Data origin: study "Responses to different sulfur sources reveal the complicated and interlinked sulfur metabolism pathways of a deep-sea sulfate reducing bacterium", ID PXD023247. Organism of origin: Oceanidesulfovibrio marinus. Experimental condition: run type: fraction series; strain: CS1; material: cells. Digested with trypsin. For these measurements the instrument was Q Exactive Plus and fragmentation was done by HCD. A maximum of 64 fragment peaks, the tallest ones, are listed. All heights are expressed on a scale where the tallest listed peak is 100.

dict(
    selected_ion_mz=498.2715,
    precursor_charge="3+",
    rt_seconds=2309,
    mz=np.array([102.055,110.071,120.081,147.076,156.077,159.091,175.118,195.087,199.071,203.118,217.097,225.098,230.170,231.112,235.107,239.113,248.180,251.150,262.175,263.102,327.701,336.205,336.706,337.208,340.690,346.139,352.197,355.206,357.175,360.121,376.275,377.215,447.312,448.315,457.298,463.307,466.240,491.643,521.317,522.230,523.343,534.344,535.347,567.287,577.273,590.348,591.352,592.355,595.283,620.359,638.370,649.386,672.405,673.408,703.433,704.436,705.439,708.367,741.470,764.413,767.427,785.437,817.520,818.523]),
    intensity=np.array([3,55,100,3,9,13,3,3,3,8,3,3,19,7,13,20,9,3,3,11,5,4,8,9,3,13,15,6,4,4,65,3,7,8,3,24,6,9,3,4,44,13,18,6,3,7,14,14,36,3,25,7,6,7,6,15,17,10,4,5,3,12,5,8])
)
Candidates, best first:
#1 THINEIFDFK[TMT6plex] 99%
Formula: C67[13C]4H106N15[15N]O19
Fragment annotation:
102.055	Imm-E
110.071	Imm-H
120.081	Imm-F
230.170	intact tag
235.107	int FD-CO
239.113	b2
251.150	int HI
262.175	y2++
263.102	int FD
352.197	b3
357.175	int INE
376.275	y1
466.240	b4
523.343	y2
567.287	a5
577.273	b5-H2O
595.283	b5
620.359	y3-H2O
638.370	y3
708.367	b6
767.427	y4-H2O
785.437	y4